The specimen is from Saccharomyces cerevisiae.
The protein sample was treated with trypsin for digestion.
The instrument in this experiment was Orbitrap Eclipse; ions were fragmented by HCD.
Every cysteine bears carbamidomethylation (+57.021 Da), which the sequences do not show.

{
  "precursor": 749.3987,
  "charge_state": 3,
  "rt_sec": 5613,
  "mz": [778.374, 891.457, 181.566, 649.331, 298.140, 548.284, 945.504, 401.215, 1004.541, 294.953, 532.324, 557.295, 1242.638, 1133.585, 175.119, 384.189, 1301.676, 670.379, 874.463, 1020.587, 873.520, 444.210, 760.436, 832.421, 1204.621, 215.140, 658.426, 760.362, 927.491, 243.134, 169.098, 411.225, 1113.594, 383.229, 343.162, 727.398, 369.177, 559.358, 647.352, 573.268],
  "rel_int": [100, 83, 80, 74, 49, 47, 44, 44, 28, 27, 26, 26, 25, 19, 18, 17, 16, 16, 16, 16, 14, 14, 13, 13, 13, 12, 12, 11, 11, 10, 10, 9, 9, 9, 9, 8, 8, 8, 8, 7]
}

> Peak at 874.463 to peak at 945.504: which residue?
Gap of 71.041 observed, consistent with residue mass 71.037 for alanine (A).

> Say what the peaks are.
y(1) = 175.119, y(3) = 401.215, y(4) = 548.284, y(5) = 649.331, y(6) = 778.374, y(7) = 891.457, y(8) = 1004.541, y(9) = 1133.585, y(10) = 1204.621, y(11) = 1301.676, b(2) = 215.140, b(5) = 557.295, b(6) = 670.379, b(7) = 727.398, b(8) = 874.463, b(9) = 945.504, b(11) = 1113.594, b(12) = 1242.638, y(3)-17 = 384.189, y(6)-18 = 760.362, b(4)-18 = 369.177, b(9)-18 = 927.491, int AP = 169.098, int EI = 243.134, int PAE = 298.140, int DGK[Acetyl] = 343.162, int PAEI = 411.225, int TDGK[Acetyl] = 444.210

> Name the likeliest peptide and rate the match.
1. ITDGK[Acetyl]IGFAPAEILETFPER [98%]

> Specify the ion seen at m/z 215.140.
That's b(2) at m/z 215.140, in other words the first 2 residues (IT), charge 1+.

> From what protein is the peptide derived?
Bud site selection protein 14 (BUD14, P27637), residues 302 to 321.

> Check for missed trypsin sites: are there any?
None present.

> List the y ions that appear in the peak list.
y1, y3, y4, y5, y6, y7, y8, y9, y10 and y11.